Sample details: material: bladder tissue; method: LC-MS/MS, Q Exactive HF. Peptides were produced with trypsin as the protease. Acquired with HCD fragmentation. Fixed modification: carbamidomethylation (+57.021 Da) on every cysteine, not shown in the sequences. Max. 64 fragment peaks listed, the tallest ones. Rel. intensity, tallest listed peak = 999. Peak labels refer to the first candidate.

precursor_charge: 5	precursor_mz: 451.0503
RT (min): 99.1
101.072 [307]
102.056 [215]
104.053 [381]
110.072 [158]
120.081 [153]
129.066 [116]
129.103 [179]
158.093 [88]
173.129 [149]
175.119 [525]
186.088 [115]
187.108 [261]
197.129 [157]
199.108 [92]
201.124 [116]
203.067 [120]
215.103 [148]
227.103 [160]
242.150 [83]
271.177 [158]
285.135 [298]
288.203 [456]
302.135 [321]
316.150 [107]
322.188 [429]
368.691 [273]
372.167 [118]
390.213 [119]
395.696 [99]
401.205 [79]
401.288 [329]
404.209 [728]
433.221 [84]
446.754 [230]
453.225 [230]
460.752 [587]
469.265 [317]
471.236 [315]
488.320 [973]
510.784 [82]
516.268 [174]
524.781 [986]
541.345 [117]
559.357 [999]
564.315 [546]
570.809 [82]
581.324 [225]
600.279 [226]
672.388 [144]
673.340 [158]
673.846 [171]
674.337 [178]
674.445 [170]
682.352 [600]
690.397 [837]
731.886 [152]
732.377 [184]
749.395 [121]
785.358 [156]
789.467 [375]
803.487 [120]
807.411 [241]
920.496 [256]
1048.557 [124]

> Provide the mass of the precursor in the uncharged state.
2250.215 Da, where the mass equals 5 times (m/z − 1.00728).

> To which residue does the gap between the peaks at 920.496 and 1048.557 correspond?
The gap is 128.061, which matches glutamine (Q), residue mass 128.059.

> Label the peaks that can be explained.
101.072 -> Imm-Q, 104.053 -> Imm-M, 110.072 -> Imm-H, 158.093 -> y1-NH3, 173.129 -> internal-IS-CO, 175.119 -> y1, 187.108 -> internal-DV-CO, 201.124 -> internal-IS, 203.067 -> internal-SD, 215.103 -> internal-DV, 242.150 -> internal-LQ, 271.177 -> y2-NH3, 288.203 -> y2, 302.135 -> internal-SDV, 316.150 -> internal-ISD, 368.691 -> b6++, 395.696 -> b7-NH3++, 401.205 -> internal-SDVV, 401.288 -> y3, 404.209 -> b7++, 460.752 -> b8++, 488.320 -> y4, 516.268 -> b9-NH3++, 524.781 -> b9++, 541.345 -> y5-H2O, 559.357 -> y5, 581.324 -> b10++, 672.388 -> y6-H2O, 673.846 -> b12-NH3++, 682.352 -> b12++, 690.397 -> y6, 731.886 -> b13++, 789.467 -> y7, 807.411 -> b7, 920.496 -> b8, 1048.557 -> b9

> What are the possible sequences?
KVQHQDALQISDVVMASLLR
Confidence in the match: firm, 99%
Other candidates: none in contention

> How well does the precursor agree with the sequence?
Calculated m/z 451.0504 implies an error of -0.1 ppm.

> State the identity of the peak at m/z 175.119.
For m/z 175.119, the assignment is y1: the last residue (R), charge 1+.